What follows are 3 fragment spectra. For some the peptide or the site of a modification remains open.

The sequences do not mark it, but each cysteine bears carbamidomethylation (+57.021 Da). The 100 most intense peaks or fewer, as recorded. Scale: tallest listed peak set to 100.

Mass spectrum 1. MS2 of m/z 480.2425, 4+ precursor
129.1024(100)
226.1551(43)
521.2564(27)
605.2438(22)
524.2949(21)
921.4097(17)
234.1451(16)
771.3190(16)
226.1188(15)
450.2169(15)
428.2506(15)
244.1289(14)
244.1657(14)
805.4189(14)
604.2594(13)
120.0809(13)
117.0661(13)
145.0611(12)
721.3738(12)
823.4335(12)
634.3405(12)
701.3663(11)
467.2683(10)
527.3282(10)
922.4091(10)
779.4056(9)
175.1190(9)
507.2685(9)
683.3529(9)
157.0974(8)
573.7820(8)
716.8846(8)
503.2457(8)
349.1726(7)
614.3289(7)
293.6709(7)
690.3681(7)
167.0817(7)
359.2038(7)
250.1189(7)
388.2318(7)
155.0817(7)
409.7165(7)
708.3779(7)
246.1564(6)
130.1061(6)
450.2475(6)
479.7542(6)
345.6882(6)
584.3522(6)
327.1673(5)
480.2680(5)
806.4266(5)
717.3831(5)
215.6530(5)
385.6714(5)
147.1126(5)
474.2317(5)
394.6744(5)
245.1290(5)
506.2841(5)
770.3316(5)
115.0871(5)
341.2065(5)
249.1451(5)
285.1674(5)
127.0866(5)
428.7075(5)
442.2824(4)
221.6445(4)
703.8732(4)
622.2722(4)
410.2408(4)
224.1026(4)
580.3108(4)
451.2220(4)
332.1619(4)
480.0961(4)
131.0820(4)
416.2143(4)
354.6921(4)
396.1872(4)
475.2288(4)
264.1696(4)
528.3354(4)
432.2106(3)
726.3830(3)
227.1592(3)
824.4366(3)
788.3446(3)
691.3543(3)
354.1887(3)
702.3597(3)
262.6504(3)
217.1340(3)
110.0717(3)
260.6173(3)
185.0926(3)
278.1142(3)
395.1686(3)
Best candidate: SGPKPFSAPKPQTS[+79.9663]PSPK
Estimated probability: 85%
Other candidates: SGPKPFSAPKPQT[+79.9663]SPSPK (prob. 10%)
Intensity explained: 39% | Cleavages seen: 8 of 17 | From protein: Adenylyl cyclase-associated protein 1 (CAP1, Q01518) | Protein's organism: Homo sapiens
Ions assigned (top candidate): 129.1024 (y1-H2O), 226.1551 (y2-H2O), 921.4097 (y8), 428.2506 (y4), 244.1657 (y2), 120.0809 (imm. F), 117.0661 (a2), 145.0611 (b2), 823.4335 (y8-H3PO4), 701.3663 (b7), 922.4091 (y8 M+1), 683.3529 (b7-H2O), 157.0974 (y3-H2O++), 573.7820 (y10++), 614.3289 (b6), 130.1061 (y1-H2O M+1), 327.1673 (int PQT), 147.1126 (y1), 410.2408 (y4-H2O), 224.1026 (b3-H2O), 332.1619 (int PFS), 726.3830 (y7-H3PO4), 227.1592 (y2-H2O M+1), 824.4366 (y8-H3PO4 M+1), 702.3597 (b7 M+1)

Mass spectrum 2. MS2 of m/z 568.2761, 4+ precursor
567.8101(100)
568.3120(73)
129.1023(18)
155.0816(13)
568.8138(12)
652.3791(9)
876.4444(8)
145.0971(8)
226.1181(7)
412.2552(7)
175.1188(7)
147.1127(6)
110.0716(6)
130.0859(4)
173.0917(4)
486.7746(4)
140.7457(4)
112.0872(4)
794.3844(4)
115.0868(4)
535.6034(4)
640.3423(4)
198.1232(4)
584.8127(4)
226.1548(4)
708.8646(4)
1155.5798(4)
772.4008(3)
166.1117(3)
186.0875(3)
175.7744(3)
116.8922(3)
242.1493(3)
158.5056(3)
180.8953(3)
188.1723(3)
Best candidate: unknown

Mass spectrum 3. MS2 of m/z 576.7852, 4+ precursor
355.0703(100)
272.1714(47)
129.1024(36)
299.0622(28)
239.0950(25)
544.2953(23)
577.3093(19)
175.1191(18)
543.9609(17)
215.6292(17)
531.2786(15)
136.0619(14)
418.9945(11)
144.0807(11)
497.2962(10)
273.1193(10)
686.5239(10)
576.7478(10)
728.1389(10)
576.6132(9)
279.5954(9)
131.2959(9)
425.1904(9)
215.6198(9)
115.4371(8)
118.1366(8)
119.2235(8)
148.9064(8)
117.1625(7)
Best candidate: none found

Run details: The sample under study is from Homo sapiens. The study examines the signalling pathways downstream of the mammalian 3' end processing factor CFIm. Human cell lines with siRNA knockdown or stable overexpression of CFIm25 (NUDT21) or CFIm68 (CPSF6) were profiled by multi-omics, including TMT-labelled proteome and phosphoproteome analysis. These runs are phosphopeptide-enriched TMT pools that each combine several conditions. The mass spectrometer was Q Exactive HF.